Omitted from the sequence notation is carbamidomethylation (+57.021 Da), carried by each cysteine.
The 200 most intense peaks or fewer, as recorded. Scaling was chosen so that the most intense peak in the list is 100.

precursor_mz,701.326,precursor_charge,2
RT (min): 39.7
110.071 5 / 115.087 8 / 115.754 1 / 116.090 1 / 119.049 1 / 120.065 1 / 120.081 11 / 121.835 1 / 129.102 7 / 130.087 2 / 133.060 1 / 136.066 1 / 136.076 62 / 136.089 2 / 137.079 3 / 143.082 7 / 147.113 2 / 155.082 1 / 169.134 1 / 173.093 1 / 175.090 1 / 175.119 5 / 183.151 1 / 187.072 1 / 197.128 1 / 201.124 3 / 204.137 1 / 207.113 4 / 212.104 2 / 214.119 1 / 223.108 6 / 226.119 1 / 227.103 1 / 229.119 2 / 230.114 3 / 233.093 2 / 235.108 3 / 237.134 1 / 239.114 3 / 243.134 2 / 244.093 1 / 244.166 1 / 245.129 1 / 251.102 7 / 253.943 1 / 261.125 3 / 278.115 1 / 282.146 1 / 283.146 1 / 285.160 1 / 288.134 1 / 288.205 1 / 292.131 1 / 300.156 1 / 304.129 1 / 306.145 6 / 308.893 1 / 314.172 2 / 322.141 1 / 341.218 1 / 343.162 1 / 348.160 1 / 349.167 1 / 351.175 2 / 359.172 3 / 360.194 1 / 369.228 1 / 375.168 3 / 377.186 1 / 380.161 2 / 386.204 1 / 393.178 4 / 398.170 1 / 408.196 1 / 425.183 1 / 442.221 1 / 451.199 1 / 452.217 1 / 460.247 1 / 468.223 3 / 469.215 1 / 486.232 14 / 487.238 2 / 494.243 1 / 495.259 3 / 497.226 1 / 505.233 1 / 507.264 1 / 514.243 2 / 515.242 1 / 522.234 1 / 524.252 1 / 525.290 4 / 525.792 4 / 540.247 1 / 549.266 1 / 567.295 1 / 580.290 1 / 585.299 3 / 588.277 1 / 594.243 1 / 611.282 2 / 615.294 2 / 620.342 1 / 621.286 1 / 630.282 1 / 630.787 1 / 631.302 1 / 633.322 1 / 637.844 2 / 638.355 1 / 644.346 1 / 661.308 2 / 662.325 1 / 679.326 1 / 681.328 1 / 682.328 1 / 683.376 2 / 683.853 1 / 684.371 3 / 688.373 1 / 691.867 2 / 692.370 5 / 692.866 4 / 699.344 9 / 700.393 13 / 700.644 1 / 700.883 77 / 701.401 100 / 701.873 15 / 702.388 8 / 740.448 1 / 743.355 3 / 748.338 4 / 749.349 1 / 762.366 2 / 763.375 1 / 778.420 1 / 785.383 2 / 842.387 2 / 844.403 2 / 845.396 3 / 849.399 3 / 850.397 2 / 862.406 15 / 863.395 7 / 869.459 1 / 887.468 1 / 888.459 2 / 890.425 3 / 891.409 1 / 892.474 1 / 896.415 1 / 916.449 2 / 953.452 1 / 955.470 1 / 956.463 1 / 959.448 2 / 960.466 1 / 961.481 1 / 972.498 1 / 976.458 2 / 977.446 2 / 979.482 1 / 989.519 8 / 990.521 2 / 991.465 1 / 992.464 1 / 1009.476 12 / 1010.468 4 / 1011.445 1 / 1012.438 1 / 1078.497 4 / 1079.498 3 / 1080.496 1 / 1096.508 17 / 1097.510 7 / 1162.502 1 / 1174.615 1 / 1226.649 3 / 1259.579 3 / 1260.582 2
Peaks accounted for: 136.076: Y immonium, 1096.508: y9, 862.406: y7, 486.232: y4, 1009.476: y8, 120.081: F immonium, 699.344: y6, 115.087: a2, 143.082: b2, 251.102: internal YS, 1097.510: y9 isotope, 306.145: b3, 223.108: internal YS-CO, 110.071: H immonium, 1078.497: y9-H2O, 207.113: internal AY-CO, 393.178: b4, 585.299: y5, 375.168: b4-H2O, 1079.498: y9-H2O isotope, 1259.579: y10, 468.223: y4-H2O, 235.108: internal AY, 137.079: Y immonium isotope, 230.114: y2-H2O, 239.114: internal HT, 844.403: y7-H2O, 380.161: internal YSF-H2O, 1260.582: y10 isotope, 487.238: y4 isotope, 514.243: internal YNVH, 351.175: internal NVH, 233.093: internal YS-H2O, 522.234: b5-H2O, 540.247: b5, 377.186: internal YNV, 681.328: y6-H2O, 322.141: internal AYS, 288.134: b3-H2O, 237.134: internal VH, 567.295: y5-H2O, 1080.496: y9-H2O 2nd isotope, 991.465: y8-H2O, 120.065: y1, 398.170: internal YSF, 524.252: internal FYNV, 992.464: y8-H2O isotope, 304.129: internal AYS-H2O, 214.119: internal NV, 425.183: internal FYN, 621.286: y10-H2O 2+, 116.090: a2 isotope, 515.242: internal YNVH isotope, 278.115: internal YN
Peptide call: AAYSFYNVHTQT - 99%
Formula: C64H88N16O20
Calculated monoisotopic mass: 1400.6361 Da
Matched intensity: 38%
Bonds covered: 8 of 11
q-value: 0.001
From protein: Glycylpeptide N-tetradecanoyltransferase 1 (Nmt1, O70310)
Protein's organism: Mus musculus
Specificity: one end was not made by the enzyme
Residues whose order the peaks leave open: H9-Q11

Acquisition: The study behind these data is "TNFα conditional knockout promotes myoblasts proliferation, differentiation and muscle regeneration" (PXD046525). Species sampled: Mus musculus. Sample conditions: material: primary myoblasts; genotype: floxed control (Tnf flox); time: 2 days differentiation; extract: nuclear protein fraction. Cleaved with trypsin. MS2 spectra: HCD, acquired on Orbitrap Exploris 480.